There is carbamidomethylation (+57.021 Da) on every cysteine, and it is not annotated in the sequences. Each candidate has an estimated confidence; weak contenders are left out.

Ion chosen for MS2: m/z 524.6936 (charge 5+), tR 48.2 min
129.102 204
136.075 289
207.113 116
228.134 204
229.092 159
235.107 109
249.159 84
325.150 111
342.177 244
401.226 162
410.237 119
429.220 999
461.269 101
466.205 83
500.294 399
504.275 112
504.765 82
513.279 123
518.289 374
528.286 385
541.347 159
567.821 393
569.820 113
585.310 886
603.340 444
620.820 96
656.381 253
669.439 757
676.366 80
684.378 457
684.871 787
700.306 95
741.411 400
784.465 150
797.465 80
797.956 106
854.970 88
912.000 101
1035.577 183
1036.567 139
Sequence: RSGAGVGVLNNLLYAVGGHDGPLVRK
How sure: 99%
Mods: none
Formula: C115H191N37O33
Theoretical neutral mass: 2618.4405 Da
Precursor error: -3.4 ppm
Share of listed intensity explained: 91%
Bond coverage: 15 of 25
From protein: Kelch-like protein 2 (KLHL2, O95198)
Protein's organism: Homo sapiens
Precursor neutral mass: 2618.432 Da
Order not shown by the fragments: R1-G5, G21-K26
Peak assignments: 129.102: y1-H2O, 136.075: imm. Y, 207.113: internal-YA-CO, 228.134: internal-LN, 229.092: internal-NN, 235.107: internal-YA, 342.177: internal-LNN, 401.226: a5, 429.220: b5, 461.269: y8^2, 500.294: a6, 504.275: b11-H2O^2, 504.765: b11-NH3^2, 513.279: b11^2, 518.289: y10^2, 528.286: b6, 567.821: y11^2, 569.820: b12^2, 585.310: b7, 603.340: y12^2, 656.381: a8, 669.439: y6, 676.366: y13-NH3^2, 684.378: b8, 684.871: y13^2, 741.411: y14^2, 784.465: y7, 797.465: b9, 797.956: y15^2, 854.970: y16^2, 912.000: y17^2, 1035.577: y10

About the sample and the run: Source organism: Homo sapiens. Peptides were generated by digestion with trypsin. How were the ions fragmented? By HCD.